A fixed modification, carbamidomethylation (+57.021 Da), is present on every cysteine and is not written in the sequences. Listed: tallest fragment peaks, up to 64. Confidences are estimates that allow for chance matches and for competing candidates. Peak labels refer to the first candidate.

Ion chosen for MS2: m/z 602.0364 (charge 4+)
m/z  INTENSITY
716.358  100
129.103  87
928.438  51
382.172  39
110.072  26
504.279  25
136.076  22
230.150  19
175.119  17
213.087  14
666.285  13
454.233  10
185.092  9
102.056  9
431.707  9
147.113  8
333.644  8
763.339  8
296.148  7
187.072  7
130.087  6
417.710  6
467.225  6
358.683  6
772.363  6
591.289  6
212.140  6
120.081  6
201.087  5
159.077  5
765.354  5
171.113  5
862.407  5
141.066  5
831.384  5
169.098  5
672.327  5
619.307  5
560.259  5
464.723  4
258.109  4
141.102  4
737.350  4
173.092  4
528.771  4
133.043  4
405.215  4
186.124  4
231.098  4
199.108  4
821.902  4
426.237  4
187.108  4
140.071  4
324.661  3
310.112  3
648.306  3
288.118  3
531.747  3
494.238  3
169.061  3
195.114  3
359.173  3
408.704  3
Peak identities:
- imm E, 102.056
- imm H, 110.072
- int. SA-H2O, 141.066
- int. SA, 159.077
- int. EG-H2O, 169.061
- int. VA, 171.113
- int. AE-CO, 173.092
- y_1, 175.119
- int. PD-CO, 185.092
- int. EG, 187.072
- b_2, 195.114
- int. PT, 199.108
- int. AE, 201.087
- int. TK-H2O, 212.140
- int. PD, 213.087
- int. TK, 230.150
- int. ET, 231.098
- int. AEG, 258.109
- int. GET, 288.118
- b_6^2, 296.148
- int. HGN[+0.9840], 310.112
- b_7^2, 324.661
- y_6^2, 358.683
- b_8^2, 382.172
- a_5, 426.237
- b_9^2, 431.707
- b_5, 454.233
- y_8^2, 464.723
- b_10^2, 467.225
- int. PTSAH, 494.238
- y_4, 504.279
- y_9^2, 528.771
- b_11^2, 531.747
- b_12^2, 560.259
- b_6, 591.289
- y_5, 619.307
- b_7, 648.306
- y_12^2, 672.327
- y_6, 716.358
- b_8, 763.339
- y_14^2, 772.363
- y_15^2, 821.902
- y_7, 831.384
- b_9, 862.407
- y_8, 928.438
ID: PPTSAHGN[+0.9840]VAEGETKPDPDVTER, probability 0.99
Molecular formula: C100H157N29O40
Calculated monoisotopic mass: 2404.1143 Da
Precursor error: +0.9 ppm
Share of listed intensity explained: 71%
Cleavages seen: 16 of 22
Protein's organism: Homo sapiens
Measured neutral mass: 2404.116 Da

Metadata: The sample under study is from Homo sapiens. Cell culture supernatant of untreated PBMCs; proteins digested and analysed by shotgun LC-MS/MS on a Q Exactive. The sample: material: peripheral blood mononuclear cell culture supernatant; treatment: untreated control; extract: secreted proteins; method: Q Exactive shotgun proteomics. Fragmentation mode: HCD.